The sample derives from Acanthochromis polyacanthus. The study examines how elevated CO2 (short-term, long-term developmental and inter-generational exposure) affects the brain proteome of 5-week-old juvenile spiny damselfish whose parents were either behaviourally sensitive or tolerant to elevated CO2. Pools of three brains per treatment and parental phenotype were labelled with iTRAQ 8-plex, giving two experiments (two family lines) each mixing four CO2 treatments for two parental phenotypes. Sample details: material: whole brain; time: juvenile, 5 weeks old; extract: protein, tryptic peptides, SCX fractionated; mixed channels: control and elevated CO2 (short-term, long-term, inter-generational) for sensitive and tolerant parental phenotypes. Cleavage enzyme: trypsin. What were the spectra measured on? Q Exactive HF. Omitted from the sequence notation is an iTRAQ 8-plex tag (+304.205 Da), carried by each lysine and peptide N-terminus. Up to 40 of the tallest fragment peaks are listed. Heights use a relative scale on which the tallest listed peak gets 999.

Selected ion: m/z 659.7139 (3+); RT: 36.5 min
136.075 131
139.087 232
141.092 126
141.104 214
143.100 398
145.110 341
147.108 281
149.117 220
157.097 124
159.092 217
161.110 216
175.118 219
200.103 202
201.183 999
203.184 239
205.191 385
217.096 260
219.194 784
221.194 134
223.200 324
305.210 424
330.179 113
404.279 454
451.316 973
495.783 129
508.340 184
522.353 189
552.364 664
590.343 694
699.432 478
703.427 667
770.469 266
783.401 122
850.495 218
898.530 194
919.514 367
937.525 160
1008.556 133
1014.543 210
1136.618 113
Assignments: 451.316 y1, 590.343 b3, 703.427 b4, 552.364 y2, 699.432 y3, 404.279 b1, 305.210 tag ion, 919.514 b6-H2O, 770.469 y4, 850.495 b5, 200.103 int AAG, 898.530 y6, 937.525 b6, 1008.556 b7, 1136.618 b9
Proposed peptide: VGEIFSAAGAAFTK
Conf.: near certain, 99%
Elemental formula: C77[13C]14H145N21[15N]2O25
Precursor mass error: +0.3 ppm
Matched intensity: 47%
Cleavages seen: 12 of 13
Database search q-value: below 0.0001
Measured neutral mass: 1976.120 Da
Order not shown by the fragments: G2-E3